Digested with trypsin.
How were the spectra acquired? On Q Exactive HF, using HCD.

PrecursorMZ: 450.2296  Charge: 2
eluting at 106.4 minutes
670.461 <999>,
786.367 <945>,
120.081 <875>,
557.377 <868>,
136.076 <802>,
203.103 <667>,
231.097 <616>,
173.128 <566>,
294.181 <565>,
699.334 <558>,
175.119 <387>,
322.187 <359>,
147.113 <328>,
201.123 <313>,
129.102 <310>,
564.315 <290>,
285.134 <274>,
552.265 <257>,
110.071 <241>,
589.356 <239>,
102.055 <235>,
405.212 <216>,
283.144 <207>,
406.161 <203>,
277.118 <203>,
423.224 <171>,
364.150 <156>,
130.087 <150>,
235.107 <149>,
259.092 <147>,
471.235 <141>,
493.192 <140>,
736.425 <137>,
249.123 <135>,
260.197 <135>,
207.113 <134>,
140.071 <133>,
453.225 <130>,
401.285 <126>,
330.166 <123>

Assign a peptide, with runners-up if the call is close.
{"LSFEEFK": 0.99}

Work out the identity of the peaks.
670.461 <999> unknown,
786.367 <945> y6,
120.081 <875> imm. F,
557.377 <868> unknown,
136.076 <802> unknown,
203.103 <667> unknown,
231.097 <616> unknown,
173.128 <566> a2,
294.181 <565> y2,
699.334 <558> y5,
175.119 <387> unknown,
322.187 <359> unknown,
147.113 <328> y1,
201.123 <313> b2,
129.102 <310> y1-H2O,
564.315 <290> unknown,
285.134 <274> unknown,
552.265 <257> y4,
110.071 <241> unknown,
589.356 <239> unknown,
102.055 <235> imm. E,
405.212 <216> y3-H2O,
283.144 <207> unknown,
406.161 <203> internal FEE,
277.118 <203> unknown,
423.224 <171> y3,
364.150 <156> internal SFE,
130.087 <150> y1-NH3,
235.107 <149> unknown,
259.092 <147> unknown,
471.235 <141> unknown,
493.192 <140> internal SFEE,
736.425 <137> unknown,
249.123 <135> unknown,
260.197 <135> unknown,
207.113 <134> unknown,
140.071 <133> unknown,
453.225 <130> unknown,
401.285 <126> unknown,
330.166 <123> unknown